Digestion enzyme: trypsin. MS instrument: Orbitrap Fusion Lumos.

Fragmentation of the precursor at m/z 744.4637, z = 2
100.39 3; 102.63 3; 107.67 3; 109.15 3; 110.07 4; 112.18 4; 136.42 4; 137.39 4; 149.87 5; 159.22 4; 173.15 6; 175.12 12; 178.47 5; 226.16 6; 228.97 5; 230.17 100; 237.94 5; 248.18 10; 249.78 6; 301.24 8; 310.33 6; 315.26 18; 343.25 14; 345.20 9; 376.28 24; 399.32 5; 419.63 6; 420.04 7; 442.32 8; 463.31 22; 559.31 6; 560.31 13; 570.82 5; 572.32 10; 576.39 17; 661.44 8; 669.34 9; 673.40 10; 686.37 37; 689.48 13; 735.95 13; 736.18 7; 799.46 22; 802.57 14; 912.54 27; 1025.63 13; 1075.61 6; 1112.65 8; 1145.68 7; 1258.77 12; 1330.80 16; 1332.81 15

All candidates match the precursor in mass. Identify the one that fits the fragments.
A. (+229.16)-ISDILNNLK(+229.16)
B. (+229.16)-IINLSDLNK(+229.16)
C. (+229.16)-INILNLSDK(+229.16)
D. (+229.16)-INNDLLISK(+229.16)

D ((+229.16)-INNDLLISK(+229.16)). Ion matches (b and y): 4 for A, 4 for B, 4 for C and 12 for D.

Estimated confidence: 99%
Fragment matches: 230.17 [intact tag], 686.37 [b4], 912.54 [b6], 376.28 [y1], 463.31 [y2], 799.46 [b5], 315.26 [a1], 576.39 [y3], 343.25 [b1], 802.57 [y5], 689.48 [y4], 735.95 [p-NH3++], 1025.63 [b7], 669.34 [b4-NH3], 1112.65 [b8], 1145.68 [y8]